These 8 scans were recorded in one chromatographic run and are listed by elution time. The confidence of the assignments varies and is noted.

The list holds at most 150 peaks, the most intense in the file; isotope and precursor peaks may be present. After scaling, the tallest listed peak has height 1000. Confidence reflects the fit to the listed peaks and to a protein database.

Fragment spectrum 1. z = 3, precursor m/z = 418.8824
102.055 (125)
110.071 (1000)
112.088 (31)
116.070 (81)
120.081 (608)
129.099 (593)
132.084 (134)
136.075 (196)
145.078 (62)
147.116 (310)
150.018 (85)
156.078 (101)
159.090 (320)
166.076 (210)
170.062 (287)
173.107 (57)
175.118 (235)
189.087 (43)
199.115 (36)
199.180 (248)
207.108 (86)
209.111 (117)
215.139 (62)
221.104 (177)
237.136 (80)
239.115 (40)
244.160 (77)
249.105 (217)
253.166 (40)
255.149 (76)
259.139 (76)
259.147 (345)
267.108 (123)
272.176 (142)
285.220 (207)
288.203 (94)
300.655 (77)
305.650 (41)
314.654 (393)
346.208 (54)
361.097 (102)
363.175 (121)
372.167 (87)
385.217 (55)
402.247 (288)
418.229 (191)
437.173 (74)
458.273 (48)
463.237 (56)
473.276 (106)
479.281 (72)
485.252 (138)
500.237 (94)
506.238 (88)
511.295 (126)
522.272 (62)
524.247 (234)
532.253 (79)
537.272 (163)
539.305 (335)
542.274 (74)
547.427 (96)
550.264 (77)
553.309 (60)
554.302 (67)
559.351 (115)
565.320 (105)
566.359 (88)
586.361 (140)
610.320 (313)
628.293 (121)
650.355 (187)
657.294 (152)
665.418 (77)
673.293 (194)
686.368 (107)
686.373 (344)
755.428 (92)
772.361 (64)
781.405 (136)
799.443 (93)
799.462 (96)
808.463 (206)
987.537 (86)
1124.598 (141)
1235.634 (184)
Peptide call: EHSTIFHNIR with an M+1 precursor - probable, 90%
Modifications: none
Identified fragments:
* 110.071 = imm H
* 120.081 = imm F
* 686.373 = y5+
* 539.305 = y4+
* 402.247 = y3+
* 175.118 = y1+
* 1124.598 = y9+
* 102.055 = a1+
* 267.108 = b2+
* 799.462 = y6+
* 288.203 = y2+
* 987.537 = y8+
* 550.264 = b5-H2O+
* 437.173 = b4-H2O+
* 385.217 = y3-NH3+
* 239.115 = a2+
* 112.088 = imm R-NH3

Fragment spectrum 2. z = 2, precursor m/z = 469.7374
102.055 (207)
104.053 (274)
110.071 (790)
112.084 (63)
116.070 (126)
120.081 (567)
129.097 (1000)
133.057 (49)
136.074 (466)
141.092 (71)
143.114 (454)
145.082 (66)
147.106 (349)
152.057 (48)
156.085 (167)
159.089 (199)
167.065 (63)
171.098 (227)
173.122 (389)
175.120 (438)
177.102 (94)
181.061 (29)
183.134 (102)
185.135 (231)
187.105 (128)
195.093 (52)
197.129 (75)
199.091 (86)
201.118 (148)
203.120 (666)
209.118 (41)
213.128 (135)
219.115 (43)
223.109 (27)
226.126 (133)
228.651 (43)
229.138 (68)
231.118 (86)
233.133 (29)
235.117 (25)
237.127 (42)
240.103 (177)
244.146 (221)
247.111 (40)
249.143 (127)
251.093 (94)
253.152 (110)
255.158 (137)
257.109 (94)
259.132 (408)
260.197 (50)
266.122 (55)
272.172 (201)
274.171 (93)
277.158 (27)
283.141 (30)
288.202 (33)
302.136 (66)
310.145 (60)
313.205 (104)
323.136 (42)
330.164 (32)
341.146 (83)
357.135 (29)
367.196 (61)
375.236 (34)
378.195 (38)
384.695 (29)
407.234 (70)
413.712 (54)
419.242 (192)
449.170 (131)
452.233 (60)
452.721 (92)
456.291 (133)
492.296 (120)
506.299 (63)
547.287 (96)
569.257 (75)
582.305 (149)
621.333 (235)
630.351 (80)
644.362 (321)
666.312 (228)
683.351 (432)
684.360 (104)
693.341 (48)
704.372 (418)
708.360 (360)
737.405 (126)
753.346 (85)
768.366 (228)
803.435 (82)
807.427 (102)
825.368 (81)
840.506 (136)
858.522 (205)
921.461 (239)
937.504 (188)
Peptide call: MVSDVM[Oxidation]IK - probable, 85%
Modifications: oxidation on M6; Precursor error: -1.1 ppm
Identified fragments:
* 203.120 = a2+
* 708.360 = y6+
* 644.362 = y6-CH4SO+
* 104.053 = imm M
* 621.333 = y5+
* 807.427 = y7+
* 231.118 = b2+
* 407.234 = y3+
* 506.299 = y4+
* 260.197 = y2+

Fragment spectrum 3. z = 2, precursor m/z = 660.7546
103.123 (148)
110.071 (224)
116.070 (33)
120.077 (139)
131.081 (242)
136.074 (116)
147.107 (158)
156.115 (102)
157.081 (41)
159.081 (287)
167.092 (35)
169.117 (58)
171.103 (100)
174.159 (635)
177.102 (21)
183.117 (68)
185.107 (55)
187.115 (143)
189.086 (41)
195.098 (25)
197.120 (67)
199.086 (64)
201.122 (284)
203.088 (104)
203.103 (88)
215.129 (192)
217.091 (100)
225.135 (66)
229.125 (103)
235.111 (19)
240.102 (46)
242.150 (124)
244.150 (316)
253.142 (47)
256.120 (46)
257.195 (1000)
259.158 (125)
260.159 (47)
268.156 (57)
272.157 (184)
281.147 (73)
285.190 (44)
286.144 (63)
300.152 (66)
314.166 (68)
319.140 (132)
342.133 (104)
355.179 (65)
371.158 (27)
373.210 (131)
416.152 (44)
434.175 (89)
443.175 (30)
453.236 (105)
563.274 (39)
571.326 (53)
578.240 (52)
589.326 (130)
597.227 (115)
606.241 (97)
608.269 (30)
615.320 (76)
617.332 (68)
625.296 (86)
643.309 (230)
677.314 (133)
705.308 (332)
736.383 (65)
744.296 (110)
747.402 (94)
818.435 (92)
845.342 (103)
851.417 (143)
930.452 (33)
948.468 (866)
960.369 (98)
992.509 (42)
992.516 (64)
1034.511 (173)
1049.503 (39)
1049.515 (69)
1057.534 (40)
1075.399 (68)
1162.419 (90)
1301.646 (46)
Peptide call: GTSDDTFYDHY - probable, 90%
Modifications: none; Precursor error: +0.3 ppm
Identified fragments:
* 131.081 = a2+
* 110.071 = imm H
* 319.140 = y2+
* 136.074 = imm Y
* 597.227 = y4+
* 744.296 = y5+
* 845.342 = y6+
* 960.369 = y7+
* 1162.419 = y9+
* 1075.399 = y8+
* 416.152 = y3-H2O+

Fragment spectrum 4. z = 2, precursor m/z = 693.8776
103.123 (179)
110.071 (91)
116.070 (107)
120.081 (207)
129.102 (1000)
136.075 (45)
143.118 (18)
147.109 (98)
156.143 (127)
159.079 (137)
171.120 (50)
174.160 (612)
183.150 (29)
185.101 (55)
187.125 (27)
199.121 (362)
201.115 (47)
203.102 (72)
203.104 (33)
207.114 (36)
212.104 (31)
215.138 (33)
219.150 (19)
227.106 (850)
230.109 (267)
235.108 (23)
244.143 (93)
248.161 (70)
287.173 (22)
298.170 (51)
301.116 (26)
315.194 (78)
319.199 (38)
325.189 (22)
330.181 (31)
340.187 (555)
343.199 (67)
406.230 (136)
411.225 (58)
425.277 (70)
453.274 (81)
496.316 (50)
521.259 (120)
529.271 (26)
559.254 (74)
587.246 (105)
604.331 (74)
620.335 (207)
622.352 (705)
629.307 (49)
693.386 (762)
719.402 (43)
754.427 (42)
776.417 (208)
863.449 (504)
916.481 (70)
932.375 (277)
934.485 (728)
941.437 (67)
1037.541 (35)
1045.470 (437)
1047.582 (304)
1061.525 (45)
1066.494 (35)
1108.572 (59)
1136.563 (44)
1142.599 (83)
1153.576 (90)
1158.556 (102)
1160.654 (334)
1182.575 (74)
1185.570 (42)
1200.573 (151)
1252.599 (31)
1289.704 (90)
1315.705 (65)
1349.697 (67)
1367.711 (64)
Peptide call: PELLASGVVDSATK - secure, 99%
Modifications: none; Precursor error: +0.3 ppm
Identified fragments:
* 129.102 = y1-H2O+
* 227.106 = b2+
* 934.485 = y10+
* 340.187 = b3+
* 863.449 = y9+
* 1160.654 = y12+
* 1047.582 = y11+
* 776.417 = y8+
* 620.335 = y6+
* 406.230 = y4+
* 521.259 = y5+
* 1289.704 = y13+
* 453.274 = b4+
* 248.161 = y2+
* 425.277 = a4+
* 916.481 = y10-H2O+
* 343.199 = SGVV internal
* 719.402 = y7+
* 319.199 = y3+

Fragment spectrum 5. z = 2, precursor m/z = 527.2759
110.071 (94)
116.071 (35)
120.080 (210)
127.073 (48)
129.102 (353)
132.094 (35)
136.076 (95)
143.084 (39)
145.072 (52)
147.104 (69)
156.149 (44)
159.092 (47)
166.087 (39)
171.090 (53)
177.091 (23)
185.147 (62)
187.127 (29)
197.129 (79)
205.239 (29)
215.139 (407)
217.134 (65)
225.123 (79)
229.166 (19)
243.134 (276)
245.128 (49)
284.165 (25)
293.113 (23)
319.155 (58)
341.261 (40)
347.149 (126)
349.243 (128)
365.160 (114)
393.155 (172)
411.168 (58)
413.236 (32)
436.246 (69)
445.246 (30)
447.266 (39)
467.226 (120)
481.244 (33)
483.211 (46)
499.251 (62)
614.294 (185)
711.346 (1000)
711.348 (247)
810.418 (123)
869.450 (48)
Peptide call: ELVPFYER with an M+1 precursor - probable, 95%
Modifications: none
Identified fragments:
* 711.346 = y5+
* 215.139 = a2+
* 243.134 = b2+
* 120.080 = imm F
* 614.294 = y4+
* 810.418 = y6+
* 467.226 = y3+
* 136.076 = imm Y
* 197.129 = VP internal
* 225.123 = b2-H2O+
* 217.134 = PF-CO internal
* 245.128 = PF internal
* 293.113 = YE internal

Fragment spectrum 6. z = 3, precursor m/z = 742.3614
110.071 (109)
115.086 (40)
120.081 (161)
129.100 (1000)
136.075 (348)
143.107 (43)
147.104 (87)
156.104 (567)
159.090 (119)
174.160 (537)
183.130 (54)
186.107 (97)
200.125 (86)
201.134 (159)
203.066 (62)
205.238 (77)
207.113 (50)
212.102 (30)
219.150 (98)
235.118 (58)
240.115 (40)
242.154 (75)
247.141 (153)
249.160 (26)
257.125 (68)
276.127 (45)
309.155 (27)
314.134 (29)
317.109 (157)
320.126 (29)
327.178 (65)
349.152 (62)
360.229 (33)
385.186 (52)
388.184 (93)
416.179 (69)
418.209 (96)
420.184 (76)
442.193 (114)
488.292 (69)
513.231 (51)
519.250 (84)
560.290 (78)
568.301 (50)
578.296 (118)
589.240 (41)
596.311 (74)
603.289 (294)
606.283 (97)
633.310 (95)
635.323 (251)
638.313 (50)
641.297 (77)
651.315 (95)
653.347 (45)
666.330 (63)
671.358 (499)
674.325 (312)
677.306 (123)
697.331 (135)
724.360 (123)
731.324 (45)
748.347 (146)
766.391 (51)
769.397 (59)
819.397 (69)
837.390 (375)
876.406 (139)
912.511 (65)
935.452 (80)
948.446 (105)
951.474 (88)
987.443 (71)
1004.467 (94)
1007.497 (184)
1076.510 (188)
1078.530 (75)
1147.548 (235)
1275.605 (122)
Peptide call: VFLQM[Oxidation]PSEQAAGLYAGQYVH - secure, 98%
Modifications: oxidation on M5; Precursor error: +0.0 ppm
Identified fragments:
* 837.390 = y7+
* 136.075 = imm Y
* 674.325 = y6+
* 603.289 = y5+
* 635.323 = b5+
* 1147.548 = b10+
* 1076.510 = b9+
* 1007.497 = y9+
* 120.081 = imm F
* 247.141 = b2+
* 1275.605 = b12+
* 442.193 = PSEQ internal
* 110.071 = imm H
* 948.446 = b8+
* 219.150 = a2+
* 418.209 = y3+
* 1078.530 = y10+
* 416.179 = SEQA internal
* 488.292 = b4+
* 257.125 = AGQ internal
* 349.152 = GQY internal
* 513.231 = PSEQA internal
* 360.229 = b3+
* 314.134 = PSE internal

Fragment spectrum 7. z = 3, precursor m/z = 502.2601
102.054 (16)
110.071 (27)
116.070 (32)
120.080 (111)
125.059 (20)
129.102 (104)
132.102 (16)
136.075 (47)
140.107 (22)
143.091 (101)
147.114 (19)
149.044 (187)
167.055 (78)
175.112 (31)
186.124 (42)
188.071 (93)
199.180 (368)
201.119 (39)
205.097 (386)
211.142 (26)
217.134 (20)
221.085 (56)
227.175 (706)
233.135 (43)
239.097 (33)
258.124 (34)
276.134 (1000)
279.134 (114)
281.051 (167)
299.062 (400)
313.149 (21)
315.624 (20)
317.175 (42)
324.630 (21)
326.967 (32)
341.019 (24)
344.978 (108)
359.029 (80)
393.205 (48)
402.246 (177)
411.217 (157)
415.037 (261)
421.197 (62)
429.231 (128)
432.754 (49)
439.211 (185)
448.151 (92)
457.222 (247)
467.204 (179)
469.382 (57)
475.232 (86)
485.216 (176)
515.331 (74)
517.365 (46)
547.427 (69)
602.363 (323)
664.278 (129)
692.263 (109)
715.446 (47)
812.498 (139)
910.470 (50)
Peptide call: NGEM[Oxidation]PFPISLAVGR with an M+1 precursor - probable, 90%
Modifications: oxidation on M4
Identified fragments:
* 602.363 = y6+
* 402.246 = y4+
* 812.498 = y8+
* 120.080 = imm F
* 448.151 = b4+
* 515.331 = y5+
* 715.446 = y7+
* 102.054 = imm E

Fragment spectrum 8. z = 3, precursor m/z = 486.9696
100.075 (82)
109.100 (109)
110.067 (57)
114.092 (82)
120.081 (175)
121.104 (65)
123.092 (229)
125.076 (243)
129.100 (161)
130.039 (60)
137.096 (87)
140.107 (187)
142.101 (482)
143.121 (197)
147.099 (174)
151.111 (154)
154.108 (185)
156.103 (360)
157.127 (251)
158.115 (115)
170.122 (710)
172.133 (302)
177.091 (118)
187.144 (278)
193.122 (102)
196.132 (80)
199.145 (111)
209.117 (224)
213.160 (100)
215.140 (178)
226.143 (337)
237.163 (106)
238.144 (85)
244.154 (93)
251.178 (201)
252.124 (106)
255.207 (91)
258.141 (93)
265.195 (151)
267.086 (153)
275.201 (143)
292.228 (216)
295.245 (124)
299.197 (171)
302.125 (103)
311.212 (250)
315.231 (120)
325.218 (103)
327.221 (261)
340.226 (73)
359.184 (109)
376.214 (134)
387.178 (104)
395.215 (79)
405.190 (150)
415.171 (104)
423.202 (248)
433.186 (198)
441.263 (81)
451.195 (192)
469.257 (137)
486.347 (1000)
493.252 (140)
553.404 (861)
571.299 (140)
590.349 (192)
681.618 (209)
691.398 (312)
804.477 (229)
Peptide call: LVTLAGVLTTLTQK with an M+1 precursor - favoured, 75%
Identified fragments:
* 691.398 = y6+
* 804.477 = y7+
* 590.349 = y5+
* 376.214 = y3+
* 213.160 = b2+
* 258.141 = y2-NH3+

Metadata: The sample was digested using trypsin.